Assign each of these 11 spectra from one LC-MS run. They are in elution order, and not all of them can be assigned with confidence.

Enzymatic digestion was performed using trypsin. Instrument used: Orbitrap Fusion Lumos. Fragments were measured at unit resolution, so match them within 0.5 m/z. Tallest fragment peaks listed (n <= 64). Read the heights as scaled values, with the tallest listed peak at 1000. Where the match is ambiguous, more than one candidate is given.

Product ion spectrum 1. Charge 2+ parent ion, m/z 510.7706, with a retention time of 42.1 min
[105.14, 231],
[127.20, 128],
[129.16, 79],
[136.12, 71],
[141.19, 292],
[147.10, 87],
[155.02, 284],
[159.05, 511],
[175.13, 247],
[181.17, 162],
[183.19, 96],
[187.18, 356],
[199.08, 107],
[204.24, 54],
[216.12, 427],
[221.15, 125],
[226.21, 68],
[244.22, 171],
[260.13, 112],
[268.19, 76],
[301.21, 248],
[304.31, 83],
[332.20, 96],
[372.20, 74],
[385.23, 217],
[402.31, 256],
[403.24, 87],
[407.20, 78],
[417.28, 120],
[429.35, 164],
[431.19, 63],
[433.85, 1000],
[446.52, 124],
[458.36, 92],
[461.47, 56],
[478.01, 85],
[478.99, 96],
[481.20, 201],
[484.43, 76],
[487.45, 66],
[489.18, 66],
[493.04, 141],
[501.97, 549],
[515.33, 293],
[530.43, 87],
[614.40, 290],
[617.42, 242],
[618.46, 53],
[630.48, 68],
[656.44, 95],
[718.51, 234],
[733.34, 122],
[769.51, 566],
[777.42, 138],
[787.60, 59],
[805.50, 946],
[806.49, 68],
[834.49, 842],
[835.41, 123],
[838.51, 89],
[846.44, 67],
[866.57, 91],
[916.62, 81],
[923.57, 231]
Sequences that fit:
1) SQSTSLIER (prob. 0.90)
Peak annotations:
[105.14, 231] ?,
[127.20, 128] ?,
[129.16, 79] ?,
[136.12, 71] ?,
[141.19, 292] ?,
[147.10, 87] ?,
[155.02, 284] ?,
[159.05, 511] ?,
[175.13, 247] y(1)+,
[181.17, 162] ?,
[183.19, 96] ?,
[187.18, 356] ?,
[199.08, 107] b(2)-NH3+,
[204.24, 54] ?,
[216.12, 427] b(2)+,
[221.15, 125] ?,
[226.21, 68] ?,
[244.22, 171] ?,
[260.13, 112] ?,
[268.19, 76] ?,
[301.21, 248] ?,
[304.31, 83] y(2)+,
[332.20, 96] ?,
[372.20, 74] ?,
[385.23, 217] ?,
[402.31, 256] ?,
[403.24, 87] ?,
[407.20, 78] ?,
[417.28, 120] y(3)+,
[429.35, 164] ?,
[431.19, 63] ?,
[433.85, 1000] ?,
[446.52, 124] ?,
[458.36, 92] ?,
[461.47, 56] ?,
[478.01, 85] ?,
[478.99, 96] ?,
[481.20, 201] ?,
[484.43, 76] ?,
[487.45, 66] ?,
[489.18, 66] ?,
[493.04, 141] ?,
[501.97, 549] precursor-H2O++,
[515.33, 293] ?,
[530.43, 87] y(4)+,
[614.40, 290] ?,
[617.42, 242] y(5)+,
[618.46, 53] y(5)+ isotope,
[630.48, 68] ?,
[656.44, 95] ?,
[718.51, 234] y(6)+,
[733.34, 122] ?,
[769.51, 566] ?,
[777.42, 138] ?,
[787.60, 59] y(7)-H2O+,
[805.50, 946] y(7)+,
[806.49, 68] y(7)+ isotope,
[834.49, 842] ?,
[835.41, 123] ?,
[838.51, 89] ?,
[846.44, 67] b(8)+,
[866.57, 91] ?,
[916.62, 81] ?,
[923.57, 231] ?

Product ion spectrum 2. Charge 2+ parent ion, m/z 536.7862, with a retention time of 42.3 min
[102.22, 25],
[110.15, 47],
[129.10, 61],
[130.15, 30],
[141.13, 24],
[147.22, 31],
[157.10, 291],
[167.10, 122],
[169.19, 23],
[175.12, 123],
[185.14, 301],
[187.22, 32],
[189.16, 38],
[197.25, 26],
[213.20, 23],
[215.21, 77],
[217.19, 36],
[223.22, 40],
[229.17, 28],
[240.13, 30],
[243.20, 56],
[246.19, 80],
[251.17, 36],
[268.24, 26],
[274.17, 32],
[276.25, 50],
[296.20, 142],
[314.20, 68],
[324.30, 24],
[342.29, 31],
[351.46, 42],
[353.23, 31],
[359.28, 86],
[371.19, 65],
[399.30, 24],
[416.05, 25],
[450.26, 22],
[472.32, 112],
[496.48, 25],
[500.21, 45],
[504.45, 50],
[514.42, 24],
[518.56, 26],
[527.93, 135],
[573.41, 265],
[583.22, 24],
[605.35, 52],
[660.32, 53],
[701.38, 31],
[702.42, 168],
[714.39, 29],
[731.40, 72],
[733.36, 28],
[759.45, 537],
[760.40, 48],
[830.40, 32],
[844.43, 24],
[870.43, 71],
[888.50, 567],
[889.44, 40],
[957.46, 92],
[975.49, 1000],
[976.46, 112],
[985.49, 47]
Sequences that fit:
1) PSEGETLIAR (prob. 0.90)
Peak annotations:
[102.22, 25] ?,
[110.15, 47] ?,
[129.10, 61] ?,
[130.15, 30] ?,
[141.13, 24] ?,
[147.22, 31] ?,
[157.10, 291] a(2)+ or y(1)-H2O+,
[167.10, 122] b(2)-H2O+,
[169.19, 23] ?,
[175.12, 123] y(1)+,
[185.14, 301] b(2)+,
[187.22, 32] ?,
[189.16, 38] ?,
[197.25, 26] ?,
[213.20, 23] ?,
[215.21, 77] ?,
[217.19, 36] ?,
[223.22, 40] ?,
[229.17, 28] y(2)-NH3+,
[240.13, 30] ?,
[243.20, 56] ?,
[246.19, 80] y(2)+,
[251.17, 36] ?,
[268.24, 26] ?,
[274.17, 32] ?,
[276.25, 50] ?,
[296.20, 142] b(3)-H2O+,
[314.20, 68] b(3)+,
[324.30, 24] ?,
[342.29, 31] y(3)-NH3+,
[351.46, 42] ?,
[353.23, 31] b(4)-H2O+,
[359.28, 86] y(3)+,
[371.19, 65] b(4)+,
[399.30, 24] ?,
[416.05, 25] ?,
[450.26, 22] ?,
[472.32, 112] y(4)+,
[496.48, 25] ?,
[500.21, 45] b(5)+,
[504.45, 50] ?,
[514.42, 24] ?,
[518.56, 26] ?,
[527.93, 135] precursor-H2O++,
[573.41, 265] y(5)+,
[583.22, 24] b(6)-H2O+,
[605.35, 52] ?,
[660.32, 53] ?,
[701.38, 31] ?,
[702.42, 168] y(6)+,
[714.39, 29] b(7)+,
[731.40, 72] ?,
[733.36, 28] ?,
[759.45, 537] y(7)+,
[760.40, 48] y(7)+ isotope,
[830.40, 32] ?,
[844.43, 24] ?,
[870.43, 71] ?,
[888.50, 567] y(8)+,
[889.44, 40] y(8)+ isotope,
[957.46, 92] y(9)-H2O+,
[975.49, 1000] y(9)+,
[976.46, 112] y(9)+ isotope,
[985.49, 47] ?

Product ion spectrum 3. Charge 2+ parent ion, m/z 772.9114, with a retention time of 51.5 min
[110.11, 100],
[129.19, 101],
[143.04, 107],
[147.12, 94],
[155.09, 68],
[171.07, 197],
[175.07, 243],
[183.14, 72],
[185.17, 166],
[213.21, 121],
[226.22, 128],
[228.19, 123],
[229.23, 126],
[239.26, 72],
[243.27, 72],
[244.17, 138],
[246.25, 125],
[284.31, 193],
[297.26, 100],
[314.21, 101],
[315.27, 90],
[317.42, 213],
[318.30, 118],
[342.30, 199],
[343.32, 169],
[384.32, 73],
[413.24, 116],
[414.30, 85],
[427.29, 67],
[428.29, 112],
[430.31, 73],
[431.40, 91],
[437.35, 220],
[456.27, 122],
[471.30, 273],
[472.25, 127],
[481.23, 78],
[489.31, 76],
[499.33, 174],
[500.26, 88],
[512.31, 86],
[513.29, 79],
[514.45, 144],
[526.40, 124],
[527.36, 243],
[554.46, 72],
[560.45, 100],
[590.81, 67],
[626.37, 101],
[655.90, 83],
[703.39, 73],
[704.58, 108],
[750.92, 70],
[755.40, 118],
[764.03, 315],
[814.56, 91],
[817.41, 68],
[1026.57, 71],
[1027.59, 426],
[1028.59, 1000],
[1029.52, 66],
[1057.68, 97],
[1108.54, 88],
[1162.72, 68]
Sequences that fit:
1) SSAASIPLNVEAQTR picked at isotope +1 (prob. 0.85)
2) something else (prob. 0.15)
Peak annotations:
[110.11, 100] ?,
[129.19, 101] ?,
[143.04, 107] ?,
[147.12, 94] a(2)+,
[155.09, 68] ?,
[171.07, 197] ?,
[175.07, 243] b(2)+ or y(1)+,
[183.14, 72] ?,
[185.17, 166] ?,
[213.21, 121] ?,
[226.22, 128] ?,
[228.19, 123] b(3)-H2O+,
[229.23, 126] ?,
[239.26, 72] ?,
[243.27, 72] ?,
[244.17, 138] ?,
[246.25, 125] b(3)+,
[284.31, 193] ?,
[297.26, 100] ?,
[314.21, 101] ?,
[315.27, 90] ?,
[317.42, 213] ?,
[318.30, 118] ?,
[342.30, 199] ?,
[343.32, 169] ?,
[384.32, 73] ?,
[413.24, 116] ?,
[414.30, 85] ?,
[427.29, 67] ?,
[428.29, 112] ?,
[430.31, 73] ?,
[431.40, 91] ?,
[437.35, 220] ?,
[456.27, 122] ?,
[471.30, 273] ?,
[472.25, 127] ?,
[481.23, 78] ?,
[489.31, 76] a(6)+,
[499.33, 174] b(6)-H2O+,
[500.26, 88] ?,
[512.31, 86] ?,
[513.29, 79] ?,
[514.45, 144] y(9)++,
[526.40, 124] ?,
[527.36, 243] ?,
[554.46, 72] ?,
[560.45, 100] ?,
[590.81, 67] ?,
[626.37, 101] ?,
[655.90, 83] ?,
[703.39, 73] y(6)+,
[704.58, 108] ?,
[750.92, 70] ?,
[755.40, 118] ?,
[764.03, 315] ?,
[814.56, 91] ?,
[817.41, 68] y(7)+,
[1026.57, 71] ?,
[1027.59, 426] y(9)+,
[1028.59, 1000] ?,
[1029.52, 66] ?,
[1057.68, 97] ?,
[1108.54, 88] ?,
[1162.72, 68] ?

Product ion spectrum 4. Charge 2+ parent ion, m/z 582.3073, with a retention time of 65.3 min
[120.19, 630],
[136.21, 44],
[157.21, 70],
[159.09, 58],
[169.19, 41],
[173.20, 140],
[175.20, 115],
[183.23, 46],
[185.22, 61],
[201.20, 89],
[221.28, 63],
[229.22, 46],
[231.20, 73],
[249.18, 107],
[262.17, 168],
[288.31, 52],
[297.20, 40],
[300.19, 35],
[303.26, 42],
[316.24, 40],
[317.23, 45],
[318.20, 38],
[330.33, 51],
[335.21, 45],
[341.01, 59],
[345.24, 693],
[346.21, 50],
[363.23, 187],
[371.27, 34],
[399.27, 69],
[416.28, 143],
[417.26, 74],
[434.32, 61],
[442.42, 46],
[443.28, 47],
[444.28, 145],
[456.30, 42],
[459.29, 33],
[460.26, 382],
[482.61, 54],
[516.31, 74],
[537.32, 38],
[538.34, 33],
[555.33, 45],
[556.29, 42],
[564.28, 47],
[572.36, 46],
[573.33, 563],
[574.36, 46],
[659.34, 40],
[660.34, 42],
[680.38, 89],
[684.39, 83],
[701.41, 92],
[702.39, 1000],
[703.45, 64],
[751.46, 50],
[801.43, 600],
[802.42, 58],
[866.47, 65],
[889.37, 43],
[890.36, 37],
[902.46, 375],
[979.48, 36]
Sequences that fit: unassigned

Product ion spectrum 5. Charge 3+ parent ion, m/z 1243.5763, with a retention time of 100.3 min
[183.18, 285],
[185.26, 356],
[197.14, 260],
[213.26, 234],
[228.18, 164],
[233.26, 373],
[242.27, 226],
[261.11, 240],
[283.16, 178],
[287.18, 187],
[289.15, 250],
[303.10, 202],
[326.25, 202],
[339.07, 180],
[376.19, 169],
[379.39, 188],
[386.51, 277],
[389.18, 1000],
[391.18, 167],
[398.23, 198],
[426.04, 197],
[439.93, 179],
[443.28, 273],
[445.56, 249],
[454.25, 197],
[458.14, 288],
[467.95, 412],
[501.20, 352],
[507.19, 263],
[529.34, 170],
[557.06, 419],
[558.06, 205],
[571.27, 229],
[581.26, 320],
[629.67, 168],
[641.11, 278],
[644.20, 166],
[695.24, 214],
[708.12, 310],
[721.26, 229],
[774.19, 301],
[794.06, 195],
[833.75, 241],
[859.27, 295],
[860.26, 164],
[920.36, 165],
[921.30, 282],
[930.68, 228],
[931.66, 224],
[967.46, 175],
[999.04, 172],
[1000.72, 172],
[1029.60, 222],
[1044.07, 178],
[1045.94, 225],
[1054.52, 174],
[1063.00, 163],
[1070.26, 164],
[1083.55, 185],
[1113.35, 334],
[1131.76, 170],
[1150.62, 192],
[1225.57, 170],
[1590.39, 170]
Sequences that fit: unknown

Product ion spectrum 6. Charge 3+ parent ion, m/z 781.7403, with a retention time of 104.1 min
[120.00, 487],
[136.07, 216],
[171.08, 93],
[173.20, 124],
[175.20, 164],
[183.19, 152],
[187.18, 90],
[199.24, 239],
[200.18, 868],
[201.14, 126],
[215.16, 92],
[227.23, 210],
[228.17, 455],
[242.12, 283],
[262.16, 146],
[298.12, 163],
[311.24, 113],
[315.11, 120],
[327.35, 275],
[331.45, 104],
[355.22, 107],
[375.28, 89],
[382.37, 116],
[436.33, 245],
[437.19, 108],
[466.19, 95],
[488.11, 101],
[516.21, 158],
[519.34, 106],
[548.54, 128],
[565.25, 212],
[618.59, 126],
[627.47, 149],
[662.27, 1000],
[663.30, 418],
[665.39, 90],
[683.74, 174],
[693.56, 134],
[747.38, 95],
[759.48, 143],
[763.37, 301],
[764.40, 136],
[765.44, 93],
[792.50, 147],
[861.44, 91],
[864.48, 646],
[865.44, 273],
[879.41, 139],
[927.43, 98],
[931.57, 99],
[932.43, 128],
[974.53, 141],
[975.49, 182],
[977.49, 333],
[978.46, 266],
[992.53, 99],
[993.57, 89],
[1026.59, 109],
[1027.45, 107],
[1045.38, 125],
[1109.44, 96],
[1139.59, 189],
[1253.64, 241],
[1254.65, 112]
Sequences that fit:
1) VVVTHRTAAGM[Oxidation]DRLNAM[Oxidation]IAER (prob. 0.80)
2) something else (prob. 0.20)
Peak annotations:
[120.00, 487] ?,
[136.07, 216] ?,
[171.08, 93] a(2)+,
[173.20, 124] ?,
[175.20, 164] y(1)+,
[183.19, 152] ?,
[187.18, 90] ?,
[199.24, 239] b(2)+,
[200.18, 868] b(4)++,
[201.14, 126] ?,
[215.16, 92] ?,
[227.23, 210] ?,
[228.17, 455] ?,
[242.12, 283] ?,
[262.16, 146] ?,
[298.12, 163] b(3)+,
[311.24, 113] ?,
[315.11, 120] ?,
[327.35, 275] ?,
[331.45, 104] ?,
[355.22, 107] ?,
[375.28, 89] y(3)+,
[382.37, 116] ?,
[436.33, 245] ?,
[437.19, 108] ?,
[466.19, 95] ?,
[488.11, 101] ?,
[516.21, 158] ?,
[519.34, 106] ?,
[548.54, 128] ?,
[565.25, 212] ?,
[618.59, 126] ?,
[627.47, 149] ?,
[662.27, 1000] ?,
[663.30, 418] ?,
[665.39, 90] ?,
[683.74, 174] ?,
[693.56, 134] ?,
[747.38, 95] ?,
[759.48, 143] ?,
[763.37, 301] ?,
[764.40, 136] ?,
[765.44, 93] ?,
[792.50, 147] ?,
[861.44, 91] ?,
[864.48, 646] b(8)+,
[865.44, 273] b(8)+ isotope,
[879.41, 139] ?,
[927.43, 98] ?,
[931.57, 99] ?,
[932.43, 128] ?,
[974.53, 141] b(10)-H2O+,
[975.49, 182] ?,
[977.49, 333] ?,
[978.46, 266] ?,
[992.53, 99] b(10)+,
[993.57, 89] ?,
[1026.59, 109] ?,
[1027.45, 107] ?,
[1045.38, 125] ?,
[1109.44, 96] ?,
[1139.59, 189] b(11)+,
[1253.64, 241] ?,
[1254.65, 112] ?

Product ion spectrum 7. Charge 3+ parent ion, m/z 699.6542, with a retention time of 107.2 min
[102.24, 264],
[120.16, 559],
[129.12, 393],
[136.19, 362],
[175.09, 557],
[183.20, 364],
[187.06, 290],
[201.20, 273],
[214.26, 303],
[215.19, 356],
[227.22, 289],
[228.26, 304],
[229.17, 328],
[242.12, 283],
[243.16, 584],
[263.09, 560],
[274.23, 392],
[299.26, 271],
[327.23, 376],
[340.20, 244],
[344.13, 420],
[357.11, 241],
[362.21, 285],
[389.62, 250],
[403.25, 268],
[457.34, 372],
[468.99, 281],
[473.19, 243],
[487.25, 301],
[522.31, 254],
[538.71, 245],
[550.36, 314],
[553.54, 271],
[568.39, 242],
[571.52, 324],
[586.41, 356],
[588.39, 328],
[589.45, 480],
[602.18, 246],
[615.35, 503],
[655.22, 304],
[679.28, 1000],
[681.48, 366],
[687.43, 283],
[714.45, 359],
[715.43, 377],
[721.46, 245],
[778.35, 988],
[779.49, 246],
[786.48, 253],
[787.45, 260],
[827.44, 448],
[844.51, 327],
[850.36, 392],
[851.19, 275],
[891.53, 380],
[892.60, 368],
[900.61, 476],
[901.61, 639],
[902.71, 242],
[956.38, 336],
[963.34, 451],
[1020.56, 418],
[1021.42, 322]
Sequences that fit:
1) WSEIDFENAM[Oxidation]WTIPGER (prob. 0.40)
2) something else (prob. 0.60)
Peak annotations:
[102.24, 264] ?,
[120.16, 559] imm. F,
[129.12, 393] ?,
[136.19, 362] ?,
[175.09, 557] y(1)+,
[183.20, 364] ?,
[187.06, 290] ?,
[201.20, 273] ?,
[214.26, 303] ?,
[215.19, 356] ?,
[227.22, 289] ?,
[228.26, 304] ?,
[229.17, 328] ?,
[242.12, 283] ?,
[243.16, 584] ?,
[263.09, 560] ?,
[274.23, 392] b(2)+,
[299.26, 271] ?,
[327.23, 376] ?,
[340.20, 244] ?,
[344.13, 420] ?,
[357.11, 241] ?,
[362.21, 285] ?,
[389.62, 250] ?,
[403.25, 268] b(3)+,
[457.34, 372] ?,
[468.99, 281] ?,
[473.19, 243] ?,
[487.25, 301] ?,
[522.31, 254] ?,
[538.71, 245] y(9)++,
[550.36, 314] ?,
[553.54, 271] ?,
[568.39, 242] ?,
[571.52, 324] y(5)+,
[586.41, 356] ?,
[588.39, 328] ?,
[589.45, 480] ?,
[602.18, 246] ?,
[615.35, 503] ?,
[655.22, 304] ?,
[679.28, 1000] ?,
[681.48, 366] ?,
[687.43, 283] ?,
[714.45, 359] ?,
[715.43, 377] ?,
[721.46, 245] ?,
[778.35, 988] b(6)+,
[779.49, 246] b(6)+ isotope,
[786.48, 253] ?,
[787.45, 260] ?,
[827.44, 448] ?,
[844.51, 327] ?,
[850.36, 392] ?,
[851.19, 275] ?,
[891.53, 380] ?,
[892.60, 368] ?,
[900.61, 476] ?,
[901.61, 639] ?,
[902.71, 242] ?,
[956.38, 336] y(16)++,
[963.34, 451] ?,
[1020.56, 418] ?,
[1021.42, 322] ?

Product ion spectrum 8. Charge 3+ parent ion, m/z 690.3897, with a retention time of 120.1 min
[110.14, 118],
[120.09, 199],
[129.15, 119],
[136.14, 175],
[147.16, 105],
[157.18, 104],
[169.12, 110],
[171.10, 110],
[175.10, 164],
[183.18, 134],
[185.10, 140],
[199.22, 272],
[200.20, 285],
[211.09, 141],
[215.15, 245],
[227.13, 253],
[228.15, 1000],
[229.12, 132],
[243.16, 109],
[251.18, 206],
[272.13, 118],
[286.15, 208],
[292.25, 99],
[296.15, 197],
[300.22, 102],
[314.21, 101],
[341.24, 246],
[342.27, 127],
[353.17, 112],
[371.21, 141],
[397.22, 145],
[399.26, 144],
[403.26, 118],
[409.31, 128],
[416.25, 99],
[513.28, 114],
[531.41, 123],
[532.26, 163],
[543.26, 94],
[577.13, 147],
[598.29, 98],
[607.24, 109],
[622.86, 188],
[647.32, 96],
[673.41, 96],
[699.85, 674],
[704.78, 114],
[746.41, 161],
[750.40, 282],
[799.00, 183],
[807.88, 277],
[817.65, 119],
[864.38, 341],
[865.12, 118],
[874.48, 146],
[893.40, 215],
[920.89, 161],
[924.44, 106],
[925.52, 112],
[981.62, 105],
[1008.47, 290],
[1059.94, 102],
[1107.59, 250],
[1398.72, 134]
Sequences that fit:
1) EIATPAISALASAASALDVIGK (prob. 0.35)
2) something else (prob. 0.65)
Peak annotations:
[110.14, 118] ?,
[120.09, 199] ?,
[129.15, 119] y(1)-H2O+,
[136.14, 175] ?,
[147.16, 105] y(1)+,
[157.18, 104] ?,
[169.12, 110] ?,
[171.10, 110] ?,
[175.10, 164] ?,
[183.18, 134] ?,
[185.10, 140] ?,
[199.22, 272] ?,
[200.20, 285] ?,
[211.09, 141] ?,
[215.15, 245] a(2)+,
[227.13, 253] ?,
[228.15, 1000] ?,
[229.12, 132] ?,
[243.16, 109] b(2)+,
[251.18, 206] ?,
[272.13, 118] ?,
[286.15, 208] a(3)+,
[292.25, 99] ?,
[296.15, 197] b(3)-H2O+,
[300.22, 102] y(3)-NH3+,
[314.21, 101] b(3)+,
[341.24, 246] ?,
[342.27, 127] ?,
[353.17, 112] ?,
[371.21, 141] ?,
[397.22, 145] b(4)-H2O+,
[399.26, 144] y(4)-NH3+,
[403.26, 118] ?,
[409.31, 128] ?,
[416.25, 99] y(4)+,
[513.28, 114] y(5)-H2O+,
[531.41, 123] y(5)+,
[532.26, 163] ?,
[543.26, 94] ?,
[577.13, 147] ?,
[598.29, 98] ?,
[607.24, 109] ?,
[622.86, 188] ?,
[647.32, 96] ?,
[673.41, 96] ?,
[699.85, 674] ?,
[704.78, 114] ?,
[746.41, 161] ?,
[750.40, 282] ?,
[799.00, 183] ?,
[807.88, 277] ?,
[817.65, 119] ?,
[864.38, 341] ?,
[865.12, 118] ?,
[874.48, 146] ?,
[893.40, 215] ?,
[920.89, 161] ?,
[924.44, 106] ?,
[925.52, 112] ?,
[981.62, 105] ?,
[1008.47, 290] ?,
[1059.94, 102] ?,
[1107.59, 250] b(12)-H2O+,
[1398.72, 134] ?

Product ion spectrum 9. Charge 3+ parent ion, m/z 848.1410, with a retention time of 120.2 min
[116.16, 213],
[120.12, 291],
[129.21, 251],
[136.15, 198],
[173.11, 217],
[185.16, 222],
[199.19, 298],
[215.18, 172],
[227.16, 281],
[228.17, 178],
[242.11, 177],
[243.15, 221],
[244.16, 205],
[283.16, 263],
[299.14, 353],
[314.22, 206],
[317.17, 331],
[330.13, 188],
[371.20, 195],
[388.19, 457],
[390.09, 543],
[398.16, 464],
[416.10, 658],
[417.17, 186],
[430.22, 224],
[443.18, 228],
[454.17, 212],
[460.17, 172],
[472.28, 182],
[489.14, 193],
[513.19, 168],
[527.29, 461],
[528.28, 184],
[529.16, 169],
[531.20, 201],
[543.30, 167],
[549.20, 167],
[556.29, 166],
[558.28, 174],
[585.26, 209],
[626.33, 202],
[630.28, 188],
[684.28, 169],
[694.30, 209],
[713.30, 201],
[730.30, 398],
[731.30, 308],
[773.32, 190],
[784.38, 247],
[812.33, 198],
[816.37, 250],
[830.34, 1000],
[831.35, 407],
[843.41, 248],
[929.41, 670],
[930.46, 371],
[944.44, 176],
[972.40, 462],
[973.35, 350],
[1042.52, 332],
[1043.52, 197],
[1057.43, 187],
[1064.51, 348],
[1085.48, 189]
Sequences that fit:
1) ATSGVPGKFQTAIELIVGFVHGSVK (prob. 0.80)
2) ATSGVPGKFQTAIELVIGFVHGSVK (prob. 0.05)
Peak annotations, assuming the first:
[116.16, 213] ?,
[120.12, 291] imm. F,
[129.21, 251] ?,
[136.15, 198] ?,
[173.11, 217] b(2)+,
[185.16, 222] ?,
[199.19, 298] ?,
[215.18, 172] ?,
[227.16, 281] ?,
[228.17, 178] ?,
[242.11, 177] b(3)-H2O+,
[243.15, 221] ?,
[244.16, 205] ?,
[283.16, 263] ?,
[299.14, 353] ?,
[314.22, 206] ?,
[317.17, 331] b(4)+,
[330.13, 188] ?,
[371.20, 195] ?,
[388.19, 457] ?,
[390.09, 543] y(4)+,
[398.16, 464] ?,
[416.10, 658] b(5)+,
[417.17, 186] b(5)+ isotope,
[430.22, 224] ?,
[443.18, 228] ?,
[454.17, 212] ?,
[460.17, 172] ?,
[472.28, 182] ?,
[489.14, 193] ?,
[513.19, 168] b(6)+,
[527.29, 461] y(5)+,
[528.28, 184] y(5)+ isotope,
[529.16, 169] ?,
[531.20, 201] ?,
[543.30, 167] ?,
[549.20, 167] ?,
[556.29, 166] ?,
[558.28, 174] ?,
[585.26, 209] ?,
[626.33, 202] y(6)+,
[630.28, 188] b(13)++,
[684.28, 169] ?,
[694.30, 209] b(14)++,
[713.30, 201] ?,
[730.30, 398] ?,
[731.30, 308] ?,
[773.32, 190] y(7)+,
[784.38, 247] ?,
[812.33, 198] y(8)-H2O+,
[816.37, 250] ?,
[830.34, 1000] y(8)+,
[831.35, 407] y(8)+ isotope,
[843.41, 248] ?,
[929.41, 670] y(9)+,
[930.46, 371] y(9)+ isotope,
[944.44, 176] ?,
[972.40, 462] ?,
[973.35, 350] ?,
[1042.52, 332] y(10)+,
[1043.52, 197] y(10)+ isotope,
[1057.43, 187] b(11)-NH3+,
[1064.51, 348] y(20)++,
[1085.48, 189] ?

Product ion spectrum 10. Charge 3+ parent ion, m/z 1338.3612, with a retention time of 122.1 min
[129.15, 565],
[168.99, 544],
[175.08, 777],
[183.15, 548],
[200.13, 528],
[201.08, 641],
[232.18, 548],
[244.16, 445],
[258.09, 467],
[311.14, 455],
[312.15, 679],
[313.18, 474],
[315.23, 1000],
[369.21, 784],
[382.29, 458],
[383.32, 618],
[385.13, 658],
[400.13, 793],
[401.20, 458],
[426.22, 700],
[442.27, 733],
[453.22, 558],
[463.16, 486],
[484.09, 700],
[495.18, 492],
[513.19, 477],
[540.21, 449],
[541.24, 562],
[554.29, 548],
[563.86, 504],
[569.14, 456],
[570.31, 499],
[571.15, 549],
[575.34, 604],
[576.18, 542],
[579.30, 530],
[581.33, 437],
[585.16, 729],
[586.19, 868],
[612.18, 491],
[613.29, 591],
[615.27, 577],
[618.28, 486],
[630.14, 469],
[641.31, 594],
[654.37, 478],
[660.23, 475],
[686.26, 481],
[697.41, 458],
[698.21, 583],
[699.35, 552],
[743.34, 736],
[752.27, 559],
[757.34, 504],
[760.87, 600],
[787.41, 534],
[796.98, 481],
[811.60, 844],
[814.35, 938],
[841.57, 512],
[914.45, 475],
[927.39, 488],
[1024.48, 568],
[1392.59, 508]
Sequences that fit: no confident match

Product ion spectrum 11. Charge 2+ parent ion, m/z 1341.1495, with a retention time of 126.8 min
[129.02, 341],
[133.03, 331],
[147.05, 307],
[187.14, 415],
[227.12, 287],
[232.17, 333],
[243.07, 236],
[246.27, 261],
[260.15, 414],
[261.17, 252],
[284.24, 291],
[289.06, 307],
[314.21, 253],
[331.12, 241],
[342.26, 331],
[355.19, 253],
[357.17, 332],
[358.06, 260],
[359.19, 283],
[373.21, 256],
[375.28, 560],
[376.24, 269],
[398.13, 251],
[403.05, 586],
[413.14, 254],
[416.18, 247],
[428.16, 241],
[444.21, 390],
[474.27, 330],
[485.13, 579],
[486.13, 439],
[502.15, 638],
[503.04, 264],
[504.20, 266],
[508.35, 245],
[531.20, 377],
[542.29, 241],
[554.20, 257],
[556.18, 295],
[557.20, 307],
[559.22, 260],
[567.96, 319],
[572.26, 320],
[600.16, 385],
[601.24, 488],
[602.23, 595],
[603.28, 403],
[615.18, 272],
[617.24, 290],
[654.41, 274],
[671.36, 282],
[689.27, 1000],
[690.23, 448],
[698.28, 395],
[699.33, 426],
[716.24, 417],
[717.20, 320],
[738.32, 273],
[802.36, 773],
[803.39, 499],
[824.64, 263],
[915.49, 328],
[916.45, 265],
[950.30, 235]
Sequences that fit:
1) TIC[Carbamidomethyl]AGNVVTGEM[Oxidation]C[Carbamidomethyl]EELVLSGADIVK (prob. 0.99)
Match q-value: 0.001
Peak annotations:
[129.02, 341] y(1)-H2O+,
[133.03, 331] ?,
[147.05, 307] y(1)+,
[187.14, 415] a(2)+,
[227.12, 287] ?,
[232.17, 333] ?,
[243.07, 236] ?,
[246.27, 261] ?,
[260.15, 414] ?,
[261.17, 252] ?,
[284.24, 291] ?,
[289.06, 307] ?,
[314.21, 253] ?,
[331.12, 241] ?,
[342.26, 331] ?,
[355.19, 253] ?,
[357.17, 332] ?,
[358.06, 260] ?,
[359.19, 283] y(3)+,
[373.21, 256] ?,
[375.28, 560] ?,
[376.24, 269] ?,
[398.13, 251] ?,
[403.05, 586] ?,
[413.14, 254] ?,
[416.18, 247] ?,
[428.16, 241] b(4)-H2O+,
[444.21, 390] ?,
[474.27, 330] y(4)+,
[485.13, 579] b(5)-H2O+,
[486.13, 439] ?,
[502.15, 638] ?,
[503.04, 264] ?,
[504.20, 266] ?,
[508.35, 245] ?,
[531.20, 377] ?,
[542.29, 241] ?,
[554.20, 257] ?,
[556.18, 295] ?,
[557.20, 307] ?,
[559.22, 260] ?,
[567.96, 319] ?,
[572.26, 320] ?,
[600.16, 385] b(6)-NH3+,
[601.24, 488] ?,
[602.23, 595] y(6)+,
[603.28, 403] ?,
[615.18, 272] ?,
[617.24, 290] b(6)+,
[654.41, 274] ?,
[671.36, 282] y(7)-H2O+,
[689.27, 1000] y(7)+,
[690.23, 448] y(7)+ isotope,
[698.28, 395] b(7)-H2O+,
[699.33, 426] ?,
[716.24, 417] b(7)+,
[717.20, 320] ?,
[738.32, 273] ?,
[802.36, 773] y(8)+,
[803.39, 499] y(8)+ isotope,
[824.64, 263] ?,
[915.49, 328] ?,
[916.45, 265] ?,
[950.30, 235] ?